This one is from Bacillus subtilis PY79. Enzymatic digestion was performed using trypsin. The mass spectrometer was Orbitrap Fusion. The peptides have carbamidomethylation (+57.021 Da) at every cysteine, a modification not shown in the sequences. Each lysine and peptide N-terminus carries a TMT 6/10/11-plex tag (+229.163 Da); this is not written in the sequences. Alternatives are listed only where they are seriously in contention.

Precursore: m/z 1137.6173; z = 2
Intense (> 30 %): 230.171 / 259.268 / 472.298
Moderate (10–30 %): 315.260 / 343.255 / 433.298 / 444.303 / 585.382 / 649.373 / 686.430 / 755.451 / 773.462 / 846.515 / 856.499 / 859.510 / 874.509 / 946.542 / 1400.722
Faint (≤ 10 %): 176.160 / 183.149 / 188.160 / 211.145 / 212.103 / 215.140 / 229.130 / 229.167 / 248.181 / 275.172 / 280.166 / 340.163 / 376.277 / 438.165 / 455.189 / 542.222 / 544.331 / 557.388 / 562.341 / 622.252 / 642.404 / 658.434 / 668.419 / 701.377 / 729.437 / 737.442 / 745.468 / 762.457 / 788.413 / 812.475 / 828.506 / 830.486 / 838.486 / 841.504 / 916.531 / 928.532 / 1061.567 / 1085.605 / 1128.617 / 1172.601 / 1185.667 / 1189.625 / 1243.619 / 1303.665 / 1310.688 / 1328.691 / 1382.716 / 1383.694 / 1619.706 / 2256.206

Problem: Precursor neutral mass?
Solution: 2273.220 Da. Working: subtract the proton mass 1.00728 from the m/z, then multiply by 2.

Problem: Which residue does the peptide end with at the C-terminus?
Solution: It is lysine (K).

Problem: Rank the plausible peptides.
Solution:
* LEITSTPNQDSPLSEGK (99%)

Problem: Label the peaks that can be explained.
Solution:
mz,ion
376.277,y1
433.298,y2
562.341,y3
649.373,y4
762.457,y5
859.510,y6
946.542,y7
1061.567,y8
1189.625,y9
1303.665,y10
1400.722,y11
343.255,b1
472.298,b2
585.382,b3
686.430,b4
773.462,b5
874.509,b6
1085.605,b8
1328.691,b10
544.331,y3-H2O
841.504,y6-H2O
928.532,y7-H2O
1172.601,y9-NH3
1382.716,y11-H2O
1383.694,y11-NH3
668.419,b4-H2O
755.451,b5-H2O
856.499,b6-H2O
1310.688,b10-H2O
315.260,a1
444.303,a2
557.388,a3
658.434,a4
745.468,a5
846.515,a6
1128.617,precursor-H2O++
183.149,int(PL-CO)
211.145,int(PL)
212.103,int(PN)
215.140,int(IT)
340.163,int(PNQ)
455.189,int(PNQD)
542.222,int(PNQDS)
230.171,whole tag

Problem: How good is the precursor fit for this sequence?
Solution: Error +1.9 ppm vs. calculated m/z 1137.6151.

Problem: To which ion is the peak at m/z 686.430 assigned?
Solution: m/z 686.430: b4, the first 4 residues (LEIT), charge 1+.